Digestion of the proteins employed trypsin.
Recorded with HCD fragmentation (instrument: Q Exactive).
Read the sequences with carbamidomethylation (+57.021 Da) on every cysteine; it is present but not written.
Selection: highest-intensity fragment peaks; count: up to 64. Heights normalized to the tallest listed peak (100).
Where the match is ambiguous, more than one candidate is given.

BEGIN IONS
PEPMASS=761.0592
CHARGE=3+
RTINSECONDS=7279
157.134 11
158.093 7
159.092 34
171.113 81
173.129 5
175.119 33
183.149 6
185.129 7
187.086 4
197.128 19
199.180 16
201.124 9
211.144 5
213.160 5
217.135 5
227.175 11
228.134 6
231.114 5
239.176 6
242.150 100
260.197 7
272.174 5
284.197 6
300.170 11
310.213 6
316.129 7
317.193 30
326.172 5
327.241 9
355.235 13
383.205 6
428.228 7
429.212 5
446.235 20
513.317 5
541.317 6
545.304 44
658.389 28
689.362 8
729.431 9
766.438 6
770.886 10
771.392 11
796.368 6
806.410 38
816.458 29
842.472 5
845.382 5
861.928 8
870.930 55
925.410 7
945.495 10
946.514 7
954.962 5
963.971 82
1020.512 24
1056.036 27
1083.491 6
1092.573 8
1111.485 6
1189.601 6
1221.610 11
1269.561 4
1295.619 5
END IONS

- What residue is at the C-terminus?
  Residue: arginine (R).

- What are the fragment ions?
  175.119: y1 +R | 317.193: y3 +AA | 446.235: y4 +E | 545.304: y5 +V | 658.389: y6 +I | 729.431: y7 +A | 816.458: y8 +S | 945.495: y9 +E | 1092.573: y10 +F | 1221.610: y11 +E | 689.362: y12^2 +R | 770.886: y13^2 +Y | 806.410: y14^2 +A | 870.930: y15^2 +E | 963.971: y16^2 +W | 1020.512: y17^2 +L | 1056.036: y18^2 +A | 171.113: b2 +GL | 242.150: b3 +A | 355.235: b4 +L | 541.317: b5 +W | 1189.601: b10 | 158.093: y1-NH3 | 300.170: y3-NH3 | 428.228: y4-H2O | 429.212: y4-NH3 | 861.928: y15-H2O^2 | 954.962: y16-H2O^2 | 327.241: a4 | 513.317: a5 | 157.134: LA-CO internal | 185.129: LA internal | 213.160: IV internal | 284.197: AIV internal | 316.129: WE internal | 159.092: imm. W | 771.392: y13^2 M+1

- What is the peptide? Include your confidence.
  GLALWEAYREFESAIVEAAR 0.99

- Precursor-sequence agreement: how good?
  The theoretical value, m/z 761.0586, yields a relative error of +0.8 ppm.

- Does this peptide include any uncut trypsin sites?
  1 in total, after R9.

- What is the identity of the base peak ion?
  What appears at m/z 242.150 is b3, namely the first 3 residues (GLA), charge 1+.